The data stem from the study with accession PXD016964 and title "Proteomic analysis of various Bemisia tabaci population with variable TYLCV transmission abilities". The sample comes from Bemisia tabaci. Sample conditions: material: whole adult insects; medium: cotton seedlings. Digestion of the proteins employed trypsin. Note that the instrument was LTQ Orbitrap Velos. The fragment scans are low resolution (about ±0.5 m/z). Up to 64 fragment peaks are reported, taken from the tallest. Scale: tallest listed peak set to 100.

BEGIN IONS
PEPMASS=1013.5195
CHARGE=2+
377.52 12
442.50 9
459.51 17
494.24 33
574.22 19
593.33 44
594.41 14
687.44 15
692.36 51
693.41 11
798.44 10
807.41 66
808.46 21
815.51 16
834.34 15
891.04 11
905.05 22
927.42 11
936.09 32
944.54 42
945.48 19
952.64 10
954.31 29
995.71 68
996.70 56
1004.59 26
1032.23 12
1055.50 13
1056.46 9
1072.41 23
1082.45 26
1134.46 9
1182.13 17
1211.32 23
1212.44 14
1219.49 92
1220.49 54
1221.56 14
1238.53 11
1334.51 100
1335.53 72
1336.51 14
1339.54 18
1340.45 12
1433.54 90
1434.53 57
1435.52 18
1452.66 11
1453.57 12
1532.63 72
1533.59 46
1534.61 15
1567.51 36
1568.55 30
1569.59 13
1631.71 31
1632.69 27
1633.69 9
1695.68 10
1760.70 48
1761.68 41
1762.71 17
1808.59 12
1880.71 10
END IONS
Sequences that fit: {"HQEVVVDFQEQLDQLAK": "99%"}
Formula: C89H140N24O30
Precursor mass error: +3.8 ppm
Matched intensity: 77%
Cleavages seen: 14 of 16
Protein match: Uncharacterized protein (BEMITA_LOCUS10625, A0A9P0AG13)
Protein positions: 91-107
What each peak is: {"494.24": "b4", "574.22": "y5", "593.33": "b5", "594.41": "b5 13C", "687.44": "y6", "692.36": "b6", "693.41": "b6 13C", "798.44": "y7-17", "807.41": "b7", "808.46": "b7 13C", "815.51": "y7", "905.05": "b15^2", "927.42": "y8-17", "944.54": "y8", "945.48": "y8 13C", "954.31": "b8", "1004.59": "prec-18^2", "1072.41": "y9", "1082.45": "b9", "1211.32": "b10", "1212.44": "b10 13C", "1219.49": "y10", "1220.49": "y10 13C", "1334.51": "y11", "1335.53": "y11 13C", "1339.54": "b11", "1340.45": "b11 13C", "1433.54": "y12", "1434.53": "y12 13C", "1452.66": "b12", "1453.57": "b12 13C", "1532.63": "y13", "1533.59": "y13 13C", "1567.51": "b13", "1568.55": "b13 13C", "1631.71": "y14", "1632.69": "y14 13C", "1695.68": "b14", "1760.70": "y15", "1761.68": "y15 13C", "1808.59": "b15"}